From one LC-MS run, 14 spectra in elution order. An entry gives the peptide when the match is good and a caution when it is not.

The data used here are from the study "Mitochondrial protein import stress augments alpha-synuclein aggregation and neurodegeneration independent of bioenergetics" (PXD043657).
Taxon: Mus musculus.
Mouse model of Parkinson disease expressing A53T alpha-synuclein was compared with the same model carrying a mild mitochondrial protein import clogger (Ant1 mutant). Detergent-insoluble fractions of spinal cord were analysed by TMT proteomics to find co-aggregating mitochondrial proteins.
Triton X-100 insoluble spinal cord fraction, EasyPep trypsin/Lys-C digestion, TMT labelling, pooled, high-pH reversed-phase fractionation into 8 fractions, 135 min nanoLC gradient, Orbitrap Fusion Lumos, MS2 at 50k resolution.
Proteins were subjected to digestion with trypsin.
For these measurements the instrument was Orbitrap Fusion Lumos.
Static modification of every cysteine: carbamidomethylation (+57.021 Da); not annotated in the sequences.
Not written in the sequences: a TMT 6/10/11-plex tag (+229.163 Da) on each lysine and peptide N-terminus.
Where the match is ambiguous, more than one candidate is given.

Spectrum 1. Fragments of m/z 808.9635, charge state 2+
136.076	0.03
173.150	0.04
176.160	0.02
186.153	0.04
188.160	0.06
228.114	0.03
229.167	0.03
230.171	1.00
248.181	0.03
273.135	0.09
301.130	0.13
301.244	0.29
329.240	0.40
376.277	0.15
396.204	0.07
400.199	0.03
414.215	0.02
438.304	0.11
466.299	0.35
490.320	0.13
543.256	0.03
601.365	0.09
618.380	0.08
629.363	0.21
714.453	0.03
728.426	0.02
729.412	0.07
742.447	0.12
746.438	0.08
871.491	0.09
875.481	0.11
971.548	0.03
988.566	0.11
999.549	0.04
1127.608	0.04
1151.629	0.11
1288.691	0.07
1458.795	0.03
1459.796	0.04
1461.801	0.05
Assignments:
| m/z | ion |
|---|---|
| 230.171 | intact tag |
| 329.240 | b1 |
| 466.299 | b2 |
| 301.244 | a1 |
| 629.363 | b3 |
| 376.277 | y1 |
| 490.320 | y2 |
| 301.130 | HY internal |
| 742.447 | b4 |
| 988.566 | y6 |
| 438.304 | a2 |
| 1151.629 | y7 |
| 875.481 | y5 |
| 871.491 | b5 |
| 601.365 | a3 |
| 273.135 | HY-CO internal |
| 618.380 | y3 |
| 746.438 | y4 |
| 729.412 | y4-NH3 |
| 1288.691 | y8 |
| 999.549 | b6 |
| 1127.608 | b7 |
| 971.548 | y6-NH3 |
| 136.076 | imm. Y |
| 714.453 | a4 |
| 543.256 | HYLE internal |
| 728.426 | y4-H2O |
| 414.215 | HYL internal |
Peptide call: VHYLEQQNK (0.99)

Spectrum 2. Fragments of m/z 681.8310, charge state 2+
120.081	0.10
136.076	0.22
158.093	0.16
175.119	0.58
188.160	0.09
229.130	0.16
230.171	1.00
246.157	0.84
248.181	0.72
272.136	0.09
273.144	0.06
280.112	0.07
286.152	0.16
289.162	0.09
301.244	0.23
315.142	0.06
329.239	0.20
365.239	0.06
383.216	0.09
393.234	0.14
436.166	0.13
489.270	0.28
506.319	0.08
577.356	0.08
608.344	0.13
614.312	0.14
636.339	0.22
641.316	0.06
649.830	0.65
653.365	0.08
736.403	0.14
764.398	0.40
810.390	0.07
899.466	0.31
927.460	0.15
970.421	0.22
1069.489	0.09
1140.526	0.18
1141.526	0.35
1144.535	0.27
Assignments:
| m/z | ion |
|---|---|
| 230.171 | intact tag |
| 649.830 | parent-CH4SO++ |
| 175.119 | y1 |
| 764.398 | b4 |
| 899.466 | a5 |
| 489.270 | b2 |
| 301.244 | a1 |
| 636.339 | b3 |
| 136.076 | imm. Y |
| 970.421 | y7-CH4SO |
| 329.239 | b1 |
| 158.093 | y1-NH3 |
| 927.460 | b5 |
| 736.403 | a4 |
| 608.344 | a3 |
| 436.166 | CFQ internal |
| 120.081 | imm. F |
| 272.136 | y2-NH3 |
| 289.162 | y2 |
| 810.390 | y6-CH4SO |
Peptide call: VCFQYM[Oxidation]NR (0.99)

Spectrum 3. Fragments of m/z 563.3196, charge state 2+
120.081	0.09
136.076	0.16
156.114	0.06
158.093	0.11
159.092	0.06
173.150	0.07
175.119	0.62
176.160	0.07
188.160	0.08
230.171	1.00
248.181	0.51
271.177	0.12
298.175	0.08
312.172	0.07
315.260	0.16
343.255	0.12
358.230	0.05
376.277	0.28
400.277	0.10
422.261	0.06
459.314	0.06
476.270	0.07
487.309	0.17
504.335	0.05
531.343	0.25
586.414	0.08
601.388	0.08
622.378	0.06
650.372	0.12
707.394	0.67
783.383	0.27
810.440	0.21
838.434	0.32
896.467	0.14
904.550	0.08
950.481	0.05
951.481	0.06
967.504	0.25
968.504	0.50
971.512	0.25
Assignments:
| m/z | ion |
|---|---|
| 230.171 | intact tag |
| 707.394 | b5 |
| 175.119 | y1 |
| 838.434 | b6 |
| 783.383 | y7 |
| 810.440 | a6 |
| 487.309 | b3 |
| 315.260 | a1 |
| 136.076 | imm. Y |
| 343.255 | b1 |
| 650.372 | b4 |
| 271.177 | y2-NH3 |
| 158.093 | y1-NH3 |
| 400.277 | b2 |
| 476.270 | y4 |
| 459.314 | a3 |
| 622.378 | a4 |
Peptide call: LGSYGMIR (0.99)

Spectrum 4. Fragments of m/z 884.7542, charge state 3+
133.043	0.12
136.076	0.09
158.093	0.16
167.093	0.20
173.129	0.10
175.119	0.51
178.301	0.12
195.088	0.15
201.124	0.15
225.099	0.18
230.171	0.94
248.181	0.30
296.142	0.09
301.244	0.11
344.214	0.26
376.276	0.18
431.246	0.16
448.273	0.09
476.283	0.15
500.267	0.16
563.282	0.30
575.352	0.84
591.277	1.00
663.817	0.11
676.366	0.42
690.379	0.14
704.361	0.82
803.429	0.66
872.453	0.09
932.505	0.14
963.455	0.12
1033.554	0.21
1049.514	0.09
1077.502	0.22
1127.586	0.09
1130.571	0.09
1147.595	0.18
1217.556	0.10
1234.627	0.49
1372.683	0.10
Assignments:
| m/z | ion |
|---|---|
| 591.277 | b3 |
| 230.171 | intact tag |
| 575.352 | y5 |
| 704.361 | b4 |
| 803.429 | b5 |
| 175.119 | y1 |
| 1234.627 | y11 |
| 676.366 | a4 |
| 563.282 | a3 |
| 344.214 | b1 |
| 1077.502 | b7 |
| 1033.554 | y9 |
| 167.093 | GH-CO internal |
| 225.099 | HS internal |
| 1147.595 | y10 |
| 158.093 | y1-NH3 |
| 431.246 | b2 |
| 201.124 | VT internal |
| 476.283 | y4 |
| 195.088 | GH internal |
| 932.505 | y8 |
| 690.379 | y6 |
| 133.043 | imm. C(cam) |
| 963.455 | b6 |
| 173.129 | VT-CO internal |
| 1217.556 | b9-CH4SO |
| 1130.571 | y10-NH3 |
| 1049.514 | a7 |
Peptide call: NSCIVCNM[Oxidation]GHSNTEIDVTSLR (0.99)

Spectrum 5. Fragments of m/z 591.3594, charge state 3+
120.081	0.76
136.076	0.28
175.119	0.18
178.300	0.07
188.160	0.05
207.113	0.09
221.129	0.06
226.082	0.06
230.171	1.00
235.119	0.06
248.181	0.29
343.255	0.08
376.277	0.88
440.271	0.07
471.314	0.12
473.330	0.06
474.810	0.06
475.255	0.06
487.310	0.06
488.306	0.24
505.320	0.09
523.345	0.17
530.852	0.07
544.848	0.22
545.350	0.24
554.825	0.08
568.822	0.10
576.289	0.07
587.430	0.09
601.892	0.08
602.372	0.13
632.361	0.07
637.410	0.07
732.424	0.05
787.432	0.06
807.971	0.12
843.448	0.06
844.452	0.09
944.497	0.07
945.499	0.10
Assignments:
| m/z | ion |
|---|---|
| 230.171 | intact tag |
| 376.277 | y1 |
| 120.081 | imm. F |
| 136.076 | imm. Y |
| 523.345 | y2 |
| 568.822 | b5++ |
| 587.430 | b1 |
| 440.271 | b3++ |
Peptide call: KYEQELFK (0.99)

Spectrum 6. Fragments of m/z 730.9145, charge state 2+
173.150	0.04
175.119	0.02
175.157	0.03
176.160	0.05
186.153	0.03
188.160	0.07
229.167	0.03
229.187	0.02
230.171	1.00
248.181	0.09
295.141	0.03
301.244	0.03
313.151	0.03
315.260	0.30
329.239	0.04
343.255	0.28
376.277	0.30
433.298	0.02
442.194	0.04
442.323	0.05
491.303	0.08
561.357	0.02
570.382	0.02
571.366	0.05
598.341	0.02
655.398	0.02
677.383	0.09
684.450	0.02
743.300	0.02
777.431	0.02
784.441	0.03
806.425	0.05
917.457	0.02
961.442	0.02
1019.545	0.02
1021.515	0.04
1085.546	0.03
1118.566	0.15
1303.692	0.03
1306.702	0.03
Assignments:
| m/z | ion |
|---|---|
| 230.171 | intact tag |
| 315.260 | a1 |
| 376.277 | y1 |
| 343.255 | b1 |
| 1118.566 | y7 |
| 677.383 | y3 |
| 491.303 | y2 |
| 806.425 | y4 |
| 442.194 | PSQE internal |
| 1021.515 | y6 |
| 295.141 | PSQ-H2O internal |
| 313.151 | PSQ internal |
| 1085.546 | b7 |
| 784.441 | b5 |
| 743.300 | PSQEWD internal |
| 655.398 | b4 |
| 917.457 | y5-NH3 |
Peptide call: LPSQEWDK (0.99)
Likely co-fragmented peptide: IVELSEANK/2 at m/z 730.94, with b2 442.323, y3 561.357, b3 571.366, b4 684.450, y5 777.431

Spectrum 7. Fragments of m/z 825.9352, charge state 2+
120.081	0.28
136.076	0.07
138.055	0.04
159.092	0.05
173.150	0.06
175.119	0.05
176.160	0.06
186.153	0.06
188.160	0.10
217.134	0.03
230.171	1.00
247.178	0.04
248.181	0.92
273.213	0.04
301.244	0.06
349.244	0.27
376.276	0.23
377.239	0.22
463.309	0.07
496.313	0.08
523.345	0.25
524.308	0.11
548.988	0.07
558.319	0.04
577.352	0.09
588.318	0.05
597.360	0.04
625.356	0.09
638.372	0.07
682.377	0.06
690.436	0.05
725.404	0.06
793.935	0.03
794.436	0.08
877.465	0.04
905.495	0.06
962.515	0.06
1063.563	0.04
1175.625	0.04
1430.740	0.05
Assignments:
| m/z | ion |
|---|---|
| 230.171 | intact tag |
| 120.081 | imm. F |
| 349.244 | a1 |
| 523.345 | y2 |
| 376.276 | y1 |
| 377.239 | b1 |
| 524.308 | b2 |
| 625.356 | b3 |
| 496.313 | a2 |
| 638.372 | y3 |
| 962.515 | y7-CH4SO |
| 682.377 | b4 |
| 905.495 | y6-CH4SO |
| 725.404 | y4 |
| 1063.563 | y8-CH4SO |
| 597.360 | a3 |
| 793.935 | parent-CH4SO++ |
Peptide call: FFTGPM[Oxidation]SDFK (0.99)

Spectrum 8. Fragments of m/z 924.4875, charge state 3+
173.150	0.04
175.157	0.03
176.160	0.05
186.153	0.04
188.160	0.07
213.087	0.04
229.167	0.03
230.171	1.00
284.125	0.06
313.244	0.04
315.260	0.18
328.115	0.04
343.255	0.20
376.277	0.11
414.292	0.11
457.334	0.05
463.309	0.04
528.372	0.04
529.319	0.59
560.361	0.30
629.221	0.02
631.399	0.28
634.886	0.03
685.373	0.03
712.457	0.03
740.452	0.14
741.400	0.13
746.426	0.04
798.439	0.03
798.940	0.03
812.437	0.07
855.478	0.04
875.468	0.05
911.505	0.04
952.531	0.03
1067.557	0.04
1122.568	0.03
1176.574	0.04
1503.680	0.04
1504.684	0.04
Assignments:
| m/z | ion |
|---|---|
| 230.171 | intact tag |
| 529.319 | b3 |
| 560.361 | y3 |
| 631.399 | y4 |
| 343.255 | b1 |
| 315.260 | a1 |
| 740.452 | PDAVK internal |
| 741.400 | b5 |
| 376.277 | y1 |
| 414.292 | b2 |
| 812.437 | b6 |
| 284.125 | ADP internal |
| 457.334 | VK internal |
| 875.468 | y6 |
| 746.426 | y5 |
| 213.087 | DP internal |
| 528.372 | AVK internal |
| 328.115 | DPD internal |
| 1176.574 | y8 |
| 1504.684 | y11 M+1 |
| 1503.680 | y11 |
| 911.505 | b7 |
| 463.309 | y2 |
| 634.886 | b8++ |
| 685.373 | KPDD internal |
| 798.940 | b11++ M+1 |
| 798.439 | b11++ |
| 629.221 | PDDWD internal |
Peptide call: IADPDAVKPDDWDEDAPSK (0.99)

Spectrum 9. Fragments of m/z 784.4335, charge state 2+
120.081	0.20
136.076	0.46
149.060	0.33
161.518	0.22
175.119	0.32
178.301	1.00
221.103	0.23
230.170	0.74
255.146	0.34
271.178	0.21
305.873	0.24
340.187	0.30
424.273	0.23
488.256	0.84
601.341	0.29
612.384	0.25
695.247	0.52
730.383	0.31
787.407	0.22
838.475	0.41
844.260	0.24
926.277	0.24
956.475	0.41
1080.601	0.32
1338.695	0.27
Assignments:
| m/z | ion |
|---|---|
| 488.256 | b2 |
| 230.170 | intact tag |
| 838.475 | y8 |
| 956.475 | b6 |
| 255.146 | y2-NH3 |
| 1080.601 | y10 |
| 175.119 | y1 |
| 730.383 | b4 |
| 340.187 | LEP internal |
| 601.341 | b3 |
| 612.384 | y6 |
Peptide call: EELEPELLGGPR (0.90)

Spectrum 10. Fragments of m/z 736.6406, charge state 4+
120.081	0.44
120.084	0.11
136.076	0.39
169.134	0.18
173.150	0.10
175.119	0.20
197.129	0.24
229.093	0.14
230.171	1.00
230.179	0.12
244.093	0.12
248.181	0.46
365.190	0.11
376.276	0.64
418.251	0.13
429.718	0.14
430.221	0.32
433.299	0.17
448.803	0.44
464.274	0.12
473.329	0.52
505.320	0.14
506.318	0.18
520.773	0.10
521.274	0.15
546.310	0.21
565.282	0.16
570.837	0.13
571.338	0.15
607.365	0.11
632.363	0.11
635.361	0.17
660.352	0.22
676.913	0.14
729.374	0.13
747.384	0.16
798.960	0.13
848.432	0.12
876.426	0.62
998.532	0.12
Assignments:
| m/z | ion |
|---|---|
| 230.171 | intact tag |
| 376.276 | y1 |
| 876.426 | b6 |
| 448.803 | y3++ |
| 136.076 | imm. Y |
| 660.352 | b4 |
| 546.310 | b3 |
| 506.318 | y4++ |
| 747.384 | b5 |
| 571.338 | y5++ M+1 |
| 676.913 | y7++ |
| 418.251 | b2 |
| 729.374 | b5-H2O |
| 570.837 | y5++ |
| 848.432 | a6 |
Peptide call: TSQNSELNNMQDLVEDYKK (0.99)

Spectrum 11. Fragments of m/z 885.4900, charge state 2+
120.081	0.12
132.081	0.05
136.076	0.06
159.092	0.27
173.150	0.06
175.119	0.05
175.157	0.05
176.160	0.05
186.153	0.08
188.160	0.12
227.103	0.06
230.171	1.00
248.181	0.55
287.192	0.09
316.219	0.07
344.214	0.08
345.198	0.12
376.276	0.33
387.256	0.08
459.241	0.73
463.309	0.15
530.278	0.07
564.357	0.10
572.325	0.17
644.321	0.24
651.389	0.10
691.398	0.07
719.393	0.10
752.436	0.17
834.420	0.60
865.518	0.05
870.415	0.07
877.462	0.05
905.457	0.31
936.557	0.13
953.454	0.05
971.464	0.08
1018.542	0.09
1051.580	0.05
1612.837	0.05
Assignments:
| m/z | ion |
|---|---|
| 230.171 | intact tag |
| 459.241 | b3 |
| 834.420 | b6 |
| 376.276 | y1 |
| 905.457 | b7 |
| 572.325 | b4 |
| 752.436 | y5 |
| 463.309 | y2 |
| 936.557 | y7 |
| 120.081 | imm. F |
| 564.357 | y3 |
| 719.393 | b5 |
| 651.389 | y4 |
| 287.192 | b1 |
| 1018.542 | b8 |
| 344.214 | b2 |
| 316.219 | a2 |
| 691.398 | a5 |
| 865.518 | y6 |
| 1051.580 | y8 |
| 877.462 | a7 |
Peptide call: GGDLFDAITSTSK (0.98)

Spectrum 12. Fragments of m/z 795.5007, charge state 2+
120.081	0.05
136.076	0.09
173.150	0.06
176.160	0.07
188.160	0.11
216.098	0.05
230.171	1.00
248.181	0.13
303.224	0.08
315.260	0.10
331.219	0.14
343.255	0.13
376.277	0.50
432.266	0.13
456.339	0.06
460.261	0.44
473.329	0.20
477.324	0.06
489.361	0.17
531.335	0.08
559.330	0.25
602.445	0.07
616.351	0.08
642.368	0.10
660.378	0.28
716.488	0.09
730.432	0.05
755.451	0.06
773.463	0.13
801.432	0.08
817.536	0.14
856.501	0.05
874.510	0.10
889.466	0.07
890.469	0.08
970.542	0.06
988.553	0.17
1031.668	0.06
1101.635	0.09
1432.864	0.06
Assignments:
| m/z | ion |
|---|---|
| 230.171 | intact tag |
| 376.277 | y1 |
| 460.261 | b2 |
| 660.378 | b4 |
| 559.330 | b3 |
| 988.553 | b7 |
| 489.361 | y2 |
| 817.536 | y5 |
| 331.219 | b1 |
| 773.463 | b5 |
| 432.266 | a2 |
| 642.368 | b4-H2O |
| 874.510 | b6 |
| 1101.635 | b8 |
| 716.488 | y4 |
| 531.335 | a3 |
| 303.224 | a1 |
| 602.445 | y3 |
| 970.542 | b7-H2O |
| 755.451 | b5-H2O |
| 1031.668 | y7 |
| 216.098 | TN internal |
| 856.501 | b6-H2O |
Peptide call: TEVTITNLIK (0.99)

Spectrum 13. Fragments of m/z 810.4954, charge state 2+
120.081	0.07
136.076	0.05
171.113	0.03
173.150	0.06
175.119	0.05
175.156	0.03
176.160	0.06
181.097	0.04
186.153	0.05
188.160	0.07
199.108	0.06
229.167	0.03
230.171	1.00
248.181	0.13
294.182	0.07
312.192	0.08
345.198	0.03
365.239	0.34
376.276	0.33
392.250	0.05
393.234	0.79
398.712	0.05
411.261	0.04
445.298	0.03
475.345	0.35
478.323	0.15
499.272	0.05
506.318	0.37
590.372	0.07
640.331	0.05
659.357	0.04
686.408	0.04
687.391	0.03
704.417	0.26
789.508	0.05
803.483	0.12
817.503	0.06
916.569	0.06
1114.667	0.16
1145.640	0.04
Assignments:
| m/z | ion |
|---|---|
| 230.171 | intact tag |
| 393.234 | b1 |
| 506.318 | b2 |
| 475.345 | y2 |
| 365.239 | a1 |
| 376.276 | y1 |
| 704.417 | b4 |
| 1114.667 | y8 |
| 478.323 | a2 |
| 803.483 | y5 |
| 312.192 | LPT internal |
| 294.182 | LPT-H2O internal |
| 590.372 | y3 |
| 817.503 | b5 |
| 916.569 | b6 |
| 199.108 | PT internal |
| 789.508 | a5 |
| 136.076 | imm. Y |
| 640.331 | PTIVND internal |
| 181.097 | PT-H2O internal |
| 1145.640 | b8 |
| 411.261 | PTIV internal |
| 686.408 | b4-H2O |
| 171.113 | PT-CO internal |
| 687.391 | y4-NH3 |
Peptide call: YLPTIVNDVK (0.80); else YLPSIINDVK (0.20)
Another sequence also explains some of the peaks.

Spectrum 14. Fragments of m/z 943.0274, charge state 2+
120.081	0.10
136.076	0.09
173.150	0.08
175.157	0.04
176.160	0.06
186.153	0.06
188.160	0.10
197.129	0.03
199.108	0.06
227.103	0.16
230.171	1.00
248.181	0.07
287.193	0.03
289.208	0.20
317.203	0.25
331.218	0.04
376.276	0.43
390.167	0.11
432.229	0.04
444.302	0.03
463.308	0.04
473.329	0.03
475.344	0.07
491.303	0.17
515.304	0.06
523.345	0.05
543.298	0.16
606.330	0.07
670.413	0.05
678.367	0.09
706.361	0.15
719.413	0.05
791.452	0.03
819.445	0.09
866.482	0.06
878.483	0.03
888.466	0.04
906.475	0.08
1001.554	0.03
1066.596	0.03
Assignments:
| m/z | ion |
|---|---|
| 230.171 | intact tag |
| 376.276 | y1 |
| 317.203 | b1 |
| 289.208 | a1 |
| 491.303 | y2 |
| 227.103 | PE internal |
| 543.298 | b3 |
| 706.361 | b4 |
| 390.167 | PEY internal |
| 120.081 | imm. F |
| 136.076 | imm. Y |
| 819.445 | b5 |
| 678.367 | a4 |
| 906.475 | b6 |
| 606.330 | y3 |
| 199.108 | PE-CO internal |
| 515.304 | a3 |
| 866.482 | y5 |
| 719.413 | y4 |
| 888.466 | b6-H2O |
| 1066.596 | y7 |
| 878.483 | a6 |
| 791.452 | a5 |
| 1001.554 | b7-H2O |
Peptide call: SPEYLSLFIDDK (0.99)